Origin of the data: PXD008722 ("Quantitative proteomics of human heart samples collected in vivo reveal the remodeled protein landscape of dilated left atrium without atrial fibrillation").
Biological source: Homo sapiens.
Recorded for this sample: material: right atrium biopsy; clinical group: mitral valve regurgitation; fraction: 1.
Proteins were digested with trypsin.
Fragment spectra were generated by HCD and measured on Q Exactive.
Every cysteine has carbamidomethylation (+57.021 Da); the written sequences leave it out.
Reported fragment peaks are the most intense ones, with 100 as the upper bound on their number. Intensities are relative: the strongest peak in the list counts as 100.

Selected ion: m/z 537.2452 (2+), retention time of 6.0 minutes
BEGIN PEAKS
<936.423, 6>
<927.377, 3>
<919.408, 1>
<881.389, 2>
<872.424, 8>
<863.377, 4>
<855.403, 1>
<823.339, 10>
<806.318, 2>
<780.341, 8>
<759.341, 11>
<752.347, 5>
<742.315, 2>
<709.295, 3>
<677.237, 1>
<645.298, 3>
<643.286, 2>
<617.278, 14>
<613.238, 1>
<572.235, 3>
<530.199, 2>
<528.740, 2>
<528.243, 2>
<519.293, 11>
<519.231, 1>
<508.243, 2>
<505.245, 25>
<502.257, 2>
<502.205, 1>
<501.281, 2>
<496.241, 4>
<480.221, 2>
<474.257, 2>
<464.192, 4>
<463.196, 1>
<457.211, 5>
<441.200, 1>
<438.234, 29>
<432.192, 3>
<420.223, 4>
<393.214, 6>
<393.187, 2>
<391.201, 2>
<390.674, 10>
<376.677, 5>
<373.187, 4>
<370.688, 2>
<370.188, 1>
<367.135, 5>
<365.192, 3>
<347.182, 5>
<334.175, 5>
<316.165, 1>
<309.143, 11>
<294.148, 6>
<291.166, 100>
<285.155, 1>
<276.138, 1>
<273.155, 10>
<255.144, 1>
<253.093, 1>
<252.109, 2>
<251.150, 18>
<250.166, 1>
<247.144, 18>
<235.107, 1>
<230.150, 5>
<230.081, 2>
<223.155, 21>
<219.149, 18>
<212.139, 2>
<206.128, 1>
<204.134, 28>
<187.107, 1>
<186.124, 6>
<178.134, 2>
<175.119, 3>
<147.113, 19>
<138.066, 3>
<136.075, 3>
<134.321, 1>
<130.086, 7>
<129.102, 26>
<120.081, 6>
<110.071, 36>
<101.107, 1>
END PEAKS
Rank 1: HLNHDYM[Oxidation]K - 0.99
Monoisotopic mass: 1072.4760 Da
Intensity explained: 51%
Cleavages seen: 7 of 7
Source protein: Protein Niban 1 (NIBAN1, Q9BZQ8)
Location: 197-204
Taxon: Homo sapiens
Marked peaks:
m/z 147.113: y1
m/z 294.148: y2
m/z 457.211: y3
m/z 572.235: y4
m/z 709.295: y5
m/z 823.339: y6
m/z 936.423: y7
m/z 251.150: b2
m/z 365.192: b3
m/z 502.257: b4
m/z 617.278: b5
m/z 309.143: b5^2+
m/z 780.341: b6
m/z 390.674: b6^2+
m/z 927.377: b7
m/z 464.192: b7^2+
m/z 129.102: y1-18
m/z 130.086: y1-17
m/z 230.150: y2-64
m/z 276.138: y2-18
m/z 393.214: y3-64
m/z 508.243: y4-64
m/z 645.298: y5-64
m/z 759.341: y6-64
m/z 806.318: y6-17
m/z 872.424: y7-64
m/z 347.182: b3-18
m/z 863.377: b7-64
m/z 223.155: a2
m/z 474.257: a4
m/z 752.347: a6
m/z 505.245: precursor-64^2+
m/z 528.243: precursor-18^2+
m/z 367.135: internal NHD
m/z 480.221: internal LNHD
m/z 530.199: internal NHDY
m/z 101.107: imm. K
m/z 110.071: imm. H
m/z 136.075: imm. Y
m/z 528.740: precursor-18^2+ isotope